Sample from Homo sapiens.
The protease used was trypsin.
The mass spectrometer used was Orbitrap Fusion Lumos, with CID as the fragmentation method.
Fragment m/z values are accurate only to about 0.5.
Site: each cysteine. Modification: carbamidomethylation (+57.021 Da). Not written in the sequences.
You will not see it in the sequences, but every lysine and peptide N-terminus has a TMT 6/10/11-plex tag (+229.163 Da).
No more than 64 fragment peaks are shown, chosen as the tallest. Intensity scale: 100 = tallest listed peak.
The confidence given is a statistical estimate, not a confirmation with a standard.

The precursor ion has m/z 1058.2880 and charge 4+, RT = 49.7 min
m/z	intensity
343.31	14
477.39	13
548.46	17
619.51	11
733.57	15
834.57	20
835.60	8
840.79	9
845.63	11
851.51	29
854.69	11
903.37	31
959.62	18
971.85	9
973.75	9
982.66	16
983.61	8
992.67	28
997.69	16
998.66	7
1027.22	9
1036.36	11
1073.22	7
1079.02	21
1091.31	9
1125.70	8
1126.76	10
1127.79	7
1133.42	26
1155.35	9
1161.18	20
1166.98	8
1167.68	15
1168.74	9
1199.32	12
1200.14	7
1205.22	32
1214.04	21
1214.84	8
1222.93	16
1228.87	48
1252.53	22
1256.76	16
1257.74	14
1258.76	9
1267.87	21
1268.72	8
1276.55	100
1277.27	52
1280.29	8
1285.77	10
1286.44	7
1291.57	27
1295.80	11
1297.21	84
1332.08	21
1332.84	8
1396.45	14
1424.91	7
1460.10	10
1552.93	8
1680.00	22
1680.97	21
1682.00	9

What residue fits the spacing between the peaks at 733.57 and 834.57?
Gap of 101.00 observed, consistent with residue mass 101.05 for threonine (T).

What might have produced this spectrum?
IPQGTQQGQQQQQPQQQQHPSQHVMQYTNAATK
Probability correct: 99%

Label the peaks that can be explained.
343.31 b1; 477.39 y2; 548.46 y3; 619.51 y4; 733.57 y5; 834.57 y6; 835.60 y6 M+1; 851.51 y20+++; 854.69 y13++ or b6; 903.37 y14++; 971.85 y15++; 982.66 b7; 983.61 b7 M+1; 997.69 y7; 998.66 y7 M+1; 1125.70 y8; 1166.98 b28+++; 1167.68 b9; 1168.74 b9 M+1; 1214.04 b19++; 1256.76 y9; 1257.74 y9 M+1; 1276.55 y20++; 1285.77 b32+++; 1295.80 b10; 1680.00 b13; 1680.97 b13 M+1

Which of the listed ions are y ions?
y2, y3, y4, y5, y6, y7, y8, y9, y14, y15 and y20.

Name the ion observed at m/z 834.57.
The peak at m/z 834.57 belongs to y6, i.e. the last 6 residues (TNAATK), charge 1+.

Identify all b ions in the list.
b1, b7, b9, b10, b13, b19, b28 and b32.